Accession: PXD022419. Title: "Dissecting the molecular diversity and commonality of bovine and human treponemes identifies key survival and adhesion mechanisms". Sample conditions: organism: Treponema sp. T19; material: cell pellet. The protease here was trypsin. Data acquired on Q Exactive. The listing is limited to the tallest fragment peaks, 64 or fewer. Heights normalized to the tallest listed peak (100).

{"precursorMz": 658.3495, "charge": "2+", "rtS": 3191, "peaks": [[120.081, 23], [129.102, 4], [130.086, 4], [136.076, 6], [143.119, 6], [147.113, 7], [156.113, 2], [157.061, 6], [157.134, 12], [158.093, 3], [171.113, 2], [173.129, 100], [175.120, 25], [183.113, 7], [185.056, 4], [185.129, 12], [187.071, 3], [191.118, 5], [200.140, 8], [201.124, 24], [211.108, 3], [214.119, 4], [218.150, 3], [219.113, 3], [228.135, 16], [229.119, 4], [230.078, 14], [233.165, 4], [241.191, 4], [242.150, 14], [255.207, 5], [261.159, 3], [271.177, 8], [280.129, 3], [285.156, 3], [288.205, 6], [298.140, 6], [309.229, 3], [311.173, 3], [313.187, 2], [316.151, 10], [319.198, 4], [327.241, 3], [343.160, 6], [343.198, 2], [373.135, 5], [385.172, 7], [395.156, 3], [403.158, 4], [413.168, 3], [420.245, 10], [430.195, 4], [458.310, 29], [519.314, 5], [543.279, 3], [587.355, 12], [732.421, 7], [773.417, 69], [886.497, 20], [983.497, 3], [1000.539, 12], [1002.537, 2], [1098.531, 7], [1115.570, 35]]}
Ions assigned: y1 +R (175.120) | y2 +I (288.205) | y4 +GI (458.310) | y5 +E (587.355) | y7 +DA (773.417) | y8 +L (886.497) | y9 +N (1000.539) | y10 +D (1115.570) | b2 +SL (201.124) | b3 +D (316.151) | b4 +N (430.195) | b5 +L (543.279) | y1-NH3 (158.093) | y2-NH3 (271.177) | b2-H2O (183.113) | b3-H2O (298.140) | b4-NH3 (413.168) | a2 (173.129) | int. GI-CO (143.119) | int. GI (171.113) | int. DA (187.071) | int. NL-CO (200.140) | int. NL (228.135) | int. LD (229.119) | int. DN (230.078) | int. LDN (343.160) | int. DAEG (373.135)
Candidate: SLDNLDAEGIIR
Confidence in the match: 99%
Theoretical neutral mass: 1314.6779 Da
Error: +4.9 ppm
Cleavages seen: 8 of 11
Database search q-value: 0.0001
From protein: DNA-directed RNA polymerase subunit beta (rpoB, A0AA87NM94)
Residues: 816-827
Precursor neutral mass: 1314.684 Da
Likely interfering peptide: IAGLNINVVTTAK, charge 2, m/z 657.39; its peaks: y1 (147.113) | b2 (185.129) | y2 (218.150) | b3 (242.150) | y3 (319.198) | y4 (420.245) | y5 (519.314)